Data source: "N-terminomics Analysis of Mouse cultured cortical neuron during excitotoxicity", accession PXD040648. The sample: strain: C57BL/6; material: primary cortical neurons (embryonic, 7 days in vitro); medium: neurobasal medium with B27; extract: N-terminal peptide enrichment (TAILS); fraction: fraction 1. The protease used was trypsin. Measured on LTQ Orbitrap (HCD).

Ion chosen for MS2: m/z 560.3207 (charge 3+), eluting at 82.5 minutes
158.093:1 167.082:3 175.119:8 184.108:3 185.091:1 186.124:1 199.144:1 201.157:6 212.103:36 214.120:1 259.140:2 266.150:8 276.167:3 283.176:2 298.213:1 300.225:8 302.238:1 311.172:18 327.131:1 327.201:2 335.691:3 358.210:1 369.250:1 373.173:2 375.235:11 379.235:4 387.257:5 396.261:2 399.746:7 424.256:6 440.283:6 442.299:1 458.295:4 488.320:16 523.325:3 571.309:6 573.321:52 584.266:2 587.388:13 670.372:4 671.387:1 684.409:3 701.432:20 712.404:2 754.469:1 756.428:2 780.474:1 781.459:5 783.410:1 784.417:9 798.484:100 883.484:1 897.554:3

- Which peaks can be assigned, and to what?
  798.484 y7, 212.103 int(PN), 701.432 y6, 311.172 int(PNV), 488.320 y4, 587.388 y5, 375.235 y3, 175.119 y1, 399.746 y7^2, 571.309 b6, 424.256 int(PNVI), 781.459 y7-NH3, 184.108 int(PN-CO), 897.554 y8, 276.167 y2, 523.325 int(PNVIV), 684.409 y6-NH3, 373.173 int(VSAD), 259.140 y2-NH3, 327.201 int(NVI), 358.210 y3-NH3, 298.213 b3, 327.131 int(DPN), 214.120 int(NV), 780.474 y7-H2O, 186.124 int(NV-CO), 199.144 b2, 158.093 y1-NH3

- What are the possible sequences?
  (me2)-VAVSADPNVPNVIVTR 90%

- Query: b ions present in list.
  b2, b3 and b6.

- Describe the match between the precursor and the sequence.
  With a calculated m/z of 560.3211, the error comes to -0.7 ppm.